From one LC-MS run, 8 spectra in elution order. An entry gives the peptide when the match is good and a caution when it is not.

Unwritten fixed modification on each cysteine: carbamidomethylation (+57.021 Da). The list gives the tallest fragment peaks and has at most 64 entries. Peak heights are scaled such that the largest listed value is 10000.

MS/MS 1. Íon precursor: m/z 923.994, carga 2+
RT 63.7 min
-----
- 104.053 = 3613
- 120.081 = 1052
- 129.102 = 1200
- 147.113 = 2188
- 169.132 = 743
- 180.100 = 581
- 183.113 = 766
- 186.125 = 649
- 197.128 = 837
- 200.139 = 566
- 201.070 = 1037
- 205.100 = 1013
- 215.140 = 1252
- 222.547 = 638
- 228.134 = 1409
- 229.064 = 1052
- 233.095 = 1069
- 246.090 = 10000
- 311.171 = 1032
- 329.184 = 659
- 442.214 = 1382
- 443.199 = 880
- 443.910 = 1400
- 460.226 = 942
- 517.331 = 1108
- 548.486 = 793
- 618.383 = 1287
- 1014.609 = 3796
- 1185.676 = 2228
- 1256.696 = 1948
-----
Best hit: MNITMAGNPVSLTGTLVK 90%
Modified residues: none
Order not shown by the fragments: M1-N2, I3-T4, G7-N8, P9-L12, G14-V17
Interpreted peaks:
| m/z | ion |
|---|---|
| 104.053 | imm M |
| 129.102 | y1-H2O |
| 147.113 | y1 |
| 169.132 | PV-CO internal |
| 197.128 | PV internal |
| 200.139 | NI-CO internal |
| 205.100 | TM-CO internal |
| 215.140 | IT internal |
| 228.134 | NI internal |
| 229.064 | b2-NH3 |
| 233.095 | TM internal |
| 246.090 | b2 |
| 311.171 | NPV internal |
| 442.214 | b4-H2O |
| 443.199 | b4-NH3 |
| 460.226 | b4 |
| 517.331 | y5 |
| 618.383 | y6 |
| 1014.609 | y10 |
| 1185.676 | y12 |
| 1256.696 | y13 |

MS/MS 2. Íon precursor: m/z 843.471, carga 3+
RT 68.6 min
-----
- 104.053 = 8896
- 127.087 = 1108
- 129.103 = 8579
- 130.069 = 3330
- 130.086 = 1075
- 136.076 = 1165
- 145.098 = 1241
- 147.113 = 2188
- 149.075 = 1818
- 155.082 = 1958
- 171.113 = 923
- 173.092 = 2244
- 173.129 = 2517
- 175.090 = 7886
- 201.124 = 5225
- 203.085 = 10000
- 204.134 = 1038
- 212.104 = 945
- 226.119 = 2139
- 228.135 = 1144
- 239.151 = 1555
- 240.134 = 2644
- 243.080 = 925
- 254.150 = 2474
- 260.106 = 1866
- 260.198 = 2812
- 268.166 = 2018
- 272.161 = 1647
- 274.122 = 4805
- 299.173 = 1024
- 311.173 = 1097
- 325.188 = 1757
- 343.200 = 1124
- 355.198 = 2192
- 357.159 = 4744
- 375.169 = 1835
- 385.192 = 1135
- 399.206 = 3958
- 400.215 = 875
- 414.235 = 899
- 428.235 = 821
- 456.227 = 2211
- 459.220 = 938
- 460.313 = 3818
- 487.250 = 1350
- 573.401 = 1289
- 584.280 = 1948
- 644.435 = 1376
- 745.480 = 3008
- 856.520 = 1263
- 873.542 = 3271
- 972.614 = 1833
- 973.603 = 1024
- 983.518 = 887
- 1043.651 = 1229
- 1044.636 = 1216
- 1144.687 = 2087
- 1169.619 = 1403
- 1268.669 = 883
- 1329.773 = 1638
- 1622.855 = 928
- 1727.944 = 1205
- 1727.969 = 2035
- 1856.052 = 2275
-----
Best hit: MAATVAQKPGLMGQTAVQTAISILK 99%
Modified residues: none
Order not shown by the fragments: M1-A2, V5-Q7, P9-M12, G13-Q14, S22-I23
Interpreted peaks:
| m/z | ion |
|---|---|
| 104.053 | imm M |
| 127.087 | PG-CO internal |
| 129.103 | y1-H2O |
| 130.086 | y1-NH3 |
| 145.098 | AT-CO internal |
| 147.113 | y1 |
| 155.082 | PG internal |
| 171.113 | VA internal |
| 173.092 | AT internal |
| 173.129 | TV-CO internal |
| 175.090 | a2 |
| 201.124 | TV internal |
| 203.085 | b2 |
| 228.135 | VQ internal |
| 254.150 | ATV-H2O internal |
| 260.198 | y2 |
| 268.166 | PGL internal |
| 272.161 | ATV internal |
| 274.122 | b3 |
| 299.173 | VAQ internal |
| 343.200 | AATV internal |
| 357.159 | b4-H2O |
| 375.169 | b4 |
| 399.206 | PGLM internal |
| 414.235 | QTAI internal |
| 456.227 | b5-H2O |
| 460.313 | y4 |
| 573.401 | y5 |
| 644.435 | y6 |
| 745.480 | y7 |
| 856.520 | y8-NH3 |
| 873.542 | y8 |
| 972.614 | y9 |
| 1043.651 | y10 |
| 1144.687 | y11 |
| 1329.773 | y13 |
| 1727.969 | y17 |
| 1856.052 | y18 |

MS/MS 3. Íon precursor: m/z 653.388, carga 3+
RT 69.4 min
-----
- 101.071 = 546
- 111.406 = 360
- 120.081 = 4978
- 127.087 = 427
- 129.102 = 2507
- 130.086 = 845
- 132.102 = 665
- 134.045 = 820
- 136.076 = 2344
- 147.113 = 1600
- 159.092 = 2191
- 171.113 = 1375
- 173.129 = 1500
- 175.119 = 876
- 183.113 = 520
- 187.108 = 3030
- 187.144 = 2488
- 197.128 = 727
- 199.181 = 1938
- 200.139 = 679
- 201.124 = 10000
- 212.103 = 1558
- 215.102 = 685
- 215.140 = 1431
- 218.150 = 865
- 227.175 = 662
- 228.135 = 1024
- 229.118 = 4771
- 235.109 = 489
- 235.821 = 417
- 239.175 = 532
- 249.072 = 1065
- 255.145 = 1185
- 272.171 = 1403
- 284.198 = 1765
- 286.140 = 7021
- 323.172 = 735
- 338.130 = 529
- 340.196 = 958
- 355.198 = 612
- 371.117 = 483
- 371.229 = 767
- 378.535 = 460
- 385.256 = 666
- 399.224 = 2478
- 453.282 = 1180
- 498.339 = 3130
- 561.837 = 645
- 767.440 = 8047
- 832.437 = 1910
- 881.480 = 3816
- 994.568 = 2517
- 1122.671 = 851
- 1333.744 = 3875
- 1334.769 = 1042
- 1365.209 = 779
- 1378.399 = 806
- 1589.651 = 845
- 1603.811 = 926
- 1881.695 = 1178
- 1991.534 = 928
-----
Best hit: DIGLIIPNKLNPGDIIPR 99%
Modified residues: none
Order not shown by the fragments: D1-I2, I5-N8, P12-D14
Interpreted peaks:
| m/z | ion |
|---|---|
| 171.113 | IG internal |
| 175.119 | y1 |
| 199.181 | LI-CO internal |
| 200.139 | LN-CO internal |
| 201.124 | a2 |
| 212.103 | PN internal |
| 227.175 | LI internal |
| 228.135 | LN internal |
| 229.118 | b2 |
| 255.145 | y2-NH3 |
| 272.171 | y2 |
| 284.198 | IGL internal |
| 286.140 | b3 |
| 340.196 | PNK internal |
| 371.229 | a4 |
| 385.256 | y3 |
| 399.224 | b4 |
| 453.282 | IPNK internal |
| 498.339 | y4 |
| 561.837 | y10^2+ |
| 767.440 | y7 |
| 881.480 | y8 |
| 994.568 | y9 |
| 1122.671 | y10 |

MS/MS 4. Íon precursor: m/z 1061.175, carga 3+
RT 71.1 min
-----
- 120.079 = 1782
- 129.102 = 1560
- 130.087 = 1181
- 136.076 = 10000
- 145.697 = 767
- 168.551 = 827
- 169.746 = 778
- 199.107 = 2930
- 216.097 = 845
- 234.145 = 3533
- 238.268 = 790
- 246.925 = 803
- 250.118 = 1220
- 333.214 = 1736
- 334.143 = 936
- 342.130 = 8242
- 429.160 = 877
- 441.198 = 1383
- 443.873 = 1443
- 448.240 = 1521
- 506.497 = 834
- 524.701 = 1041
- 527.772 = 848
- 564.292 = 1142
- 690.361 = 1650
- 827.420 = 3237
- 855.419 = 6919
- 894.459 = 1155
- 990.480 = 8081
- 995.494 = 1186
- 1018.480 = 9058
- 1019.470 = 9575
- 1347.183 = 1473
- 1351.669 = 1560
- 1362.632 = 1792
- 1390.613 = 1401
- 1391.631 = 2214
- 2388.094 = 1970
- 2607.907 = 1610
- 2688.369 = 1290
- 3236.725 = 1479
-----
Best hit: RMYLAGYYPTSSPEDVLENTGFELDVSK 90%
Modified residues: none
Order not shown by the fragments: R1-L4, A5-Y7, P9-V16, L17-N19, G21-F22, E23-L24, S27-K28
Interpreted peaks:
| m/z | ion |
|---|---|
| 120.079 | imm F |
| 129.102 | y1-H2O |
| 130.087 | y1-NH3 |
| 136.076 | imm Y |
| 199.107 | PT internal |
| 216.097 | NT internal |
| 234.145 | y2 |
| 333.214 | y3 |
| 342.130 | PED internal |
| 429.160 | SPED internal |
| 441.198 | PEDV internal |
| 448.240 | y4 |
| 564.292 | b4 |
| 690.361 | y6 |
| 827.420 | a7 |
| 855.419 | b7 |
| 894.459 | y8 |
| 990.480 | a8 |
| 995.494 | y9 |
| 1018.480 | b8 |
| 1351.669 | y12 |

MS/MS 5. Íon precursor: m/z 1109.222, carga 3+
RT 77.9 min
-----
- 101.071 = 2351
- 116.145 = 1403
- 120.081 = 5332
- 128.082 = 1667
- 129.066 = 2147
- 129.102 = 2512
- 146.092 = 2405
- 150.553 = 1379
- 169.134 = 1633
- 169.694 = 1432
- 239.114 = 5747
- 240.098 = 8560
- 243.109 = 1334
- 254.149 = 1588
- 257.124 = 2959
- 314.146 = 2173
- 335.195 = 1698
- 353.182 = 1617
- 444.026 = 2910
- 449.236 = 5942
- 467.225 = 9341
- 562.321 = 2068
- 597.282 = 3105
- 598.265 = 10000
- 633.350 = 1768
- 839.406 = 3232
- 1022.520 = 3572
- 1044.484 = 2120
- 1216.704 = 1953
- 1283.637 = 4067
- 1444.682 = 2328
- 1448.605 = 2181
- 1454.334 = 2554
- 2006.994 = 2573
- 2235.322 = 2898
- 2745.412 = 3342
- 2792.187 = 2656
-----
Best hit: QQLNMIEEGKQNSSLASLANFFNQAINSTK 60% or none of these 40%
Interpreted peaks:
| m/z | ion |
|---|---|
| 101.071 | a1 |
| 120.081 | imm F |
| 129.102 | y1-H2O |
| 239.114 | b2-H2O |
| 240.098 | b2-NH3 |
| 243.109 | QN internal |
| 257.124 | b2 |
| 314.146 | NQA internal |
| 335.195 | y3 |
| 353.182 | b3-NH3 |
| 449.236 | y4 |
| 467.225 | b4-NH3 |
| 562.321 | y5 |
| 597.282 | b5-H2O |
| 598.265 | b5-NH3 |
| 633.350 | y6 |
| 839.406 | b7-H2O |
| 1022.520 | y9 |
| 1283.637 | y11 |

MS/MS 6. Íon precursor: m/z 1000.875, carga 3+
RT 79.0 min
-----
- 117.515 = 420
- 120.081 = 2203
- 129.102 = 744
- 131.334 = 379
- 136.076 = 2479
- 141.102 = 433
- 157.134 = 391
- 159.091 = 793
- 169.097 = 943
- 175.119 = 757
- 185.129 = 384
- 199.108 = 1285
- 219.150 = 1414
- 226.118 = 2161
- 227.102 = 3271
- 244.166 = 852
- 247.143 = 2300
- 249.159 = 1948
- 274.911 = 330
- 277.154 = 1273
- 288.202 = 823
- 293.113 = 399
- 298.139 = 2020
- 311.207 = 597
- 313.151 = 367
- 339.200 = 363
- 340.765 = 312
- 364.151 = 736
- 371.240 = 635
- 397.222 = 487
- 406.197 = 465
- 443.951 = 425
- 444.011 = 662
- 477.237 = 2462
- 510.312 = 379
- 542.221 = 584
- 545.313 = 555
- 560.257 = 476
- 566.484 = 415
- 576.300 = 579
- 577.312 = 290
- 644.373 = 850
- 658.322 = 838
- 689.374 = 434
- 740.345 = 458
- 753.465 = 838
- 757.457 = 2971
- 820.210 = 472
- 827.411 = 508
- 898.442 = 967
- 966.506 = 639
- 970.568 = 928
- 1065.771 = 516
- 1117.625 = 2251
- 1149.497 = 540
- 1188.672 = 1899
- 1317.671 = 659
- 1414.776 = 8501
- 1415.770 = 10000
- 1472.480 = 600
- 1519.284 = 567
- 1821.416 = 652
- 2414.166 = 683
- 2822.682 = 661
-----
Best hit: IYEAIVKGEASSPAGIPEAFNVLVQELR 90%
Modified residues: none
Order not shown by the fragments: I1-Y2, I5-I16, P17-E18, N21-V22, V24-E26
Interpreted peaks:
| m/z | ion |
|---|---|
| 120.081 | imm F |
| 136.076 | imm Y |
| 141.102 | PA-CO internal |
| 157.134 | AI-CO internal |
| 169.097 | PA internal |
| 175.119 | y1 |
| 185.129 | AI internal |
| 199.108 | PE-CO internal |
| 226.118 | PAG internal |
| 227.102 | PE internal |
| 249.159 | a2 |
| 277.154 | b2 |
| 288.202 | y2 |
| 293.113 | YE internal |
| 298.139 | PEA internal |
| 313.151 | SPAG internal |
| 339.200 | PAGI internal |
| 364.151 | YEA internal |
| 406.197 | b3 |
| 477.237 | b4 |
| 644.373 | y5 |
| 658.322 | PEAFNV internal |
| 757.457 | y6 |
| 970.568 | y8 |
| 1117.625 | y9 |
| 1188.672 | y10 |
| 1414.776 | y12 |
| 1415.770 | y12 isotope |

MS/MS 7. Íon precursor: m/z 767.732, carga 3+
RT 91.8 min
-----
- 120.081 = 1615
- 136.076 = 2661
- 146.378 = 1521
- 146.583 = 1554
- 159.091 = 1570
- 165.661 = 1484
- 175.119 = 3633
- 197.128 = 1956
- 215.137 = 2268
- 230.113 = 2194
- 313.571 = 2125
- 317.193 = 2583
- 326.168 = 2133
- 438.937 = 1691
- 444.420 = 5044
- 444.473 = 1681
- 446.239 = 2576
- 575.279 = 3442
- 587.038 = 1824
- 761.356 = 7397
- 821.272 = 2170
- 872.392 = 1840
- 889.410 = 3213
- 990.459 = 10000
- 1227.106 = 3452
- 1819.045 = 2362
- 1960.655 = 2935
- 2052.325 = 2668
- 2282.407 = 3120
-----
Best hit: ITELQNTVADLLTQWEEAAR 90%
Modified residues: none
Order not shown by the fragments: I1-T2, E3-L12
Interpreted peaks:
| m/z | ion |
|---|---|
| 159.091 | imm W |
| 175.119 | y1 |
| 197.128 | b2-H2O |
| 215.137 | b2 |
| 230.113 | TQ internal |
| 317.193 | y3 |
| 326.168 | b3-H2O |
| 446.239 | y4 |
| 575.279 | y5 |
| 761.356 | y6 |
| 872.392 | y7-NH3 |
| 889.410 | y7 |
| 990.459 | y8 |

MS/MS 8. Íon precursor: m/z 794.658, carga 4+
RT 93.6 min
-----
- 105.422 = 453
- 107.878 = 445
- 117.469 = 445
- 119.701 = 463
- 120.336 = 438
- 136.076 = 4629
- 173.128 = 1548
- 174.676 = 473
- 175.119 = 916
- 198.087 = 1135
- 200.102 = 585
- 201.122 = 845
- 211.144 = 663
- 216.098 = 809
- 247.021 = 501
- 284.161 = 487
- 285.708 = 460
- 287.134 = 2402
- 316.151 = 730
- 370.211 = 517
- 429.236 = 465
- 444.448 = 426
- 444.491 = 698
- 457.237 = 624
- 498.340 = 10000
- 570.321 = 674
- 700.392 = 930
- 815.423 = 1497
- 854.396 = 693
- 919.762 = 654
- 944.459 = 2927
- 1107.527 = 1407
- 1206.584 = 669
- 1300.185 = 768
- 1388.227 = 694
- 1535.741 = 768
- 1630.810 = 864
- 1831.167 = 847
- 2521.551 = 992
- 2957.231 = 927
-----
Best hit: GSAAIGLAQIGDDATVSILSDLYEDSDPILR 90%
Modified residues: none
Order not shown by the fragments: G1-A3, I5-G6, A8-I18, L19-L22, S26-D27, P28-L30
Interpreted peaks:
| m/z | ion |
|---|---|
| 136.076 | imm Y |
| 173.128 | TV-CO internal |
| 175.119 | y1 |
| 198.087 | b3-H2O |
| 200.102 | AQ internal |
| 201.122 | TV internal |
| 211.144 | PI internal |
| 216.098 | b3 |
| 287.134 | b4 |
| 316.151 | LSD internal |
| 429.236 | ILSD internal |
| 457.237 | b6 |
| 498.340 | y4 |
| 570.321 | b7 |
| 700.392 | y6 |
| 815.423 | y7 |
| 944.459 | y8 |
| 1107.527 | y9 |
| 1535.741 | y13 |
| 1630.810 | y14-H2O |

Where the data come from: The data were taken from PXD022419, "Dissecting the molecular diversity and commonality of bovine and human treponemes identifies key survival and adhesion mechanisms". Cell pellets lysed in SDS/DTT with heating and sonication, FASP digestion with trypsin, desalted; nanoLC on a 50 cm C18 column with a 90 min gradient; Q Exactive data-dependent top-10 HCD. The proteins had been digested by trypsin. Measurements were performed with Q Exactive as the instrument.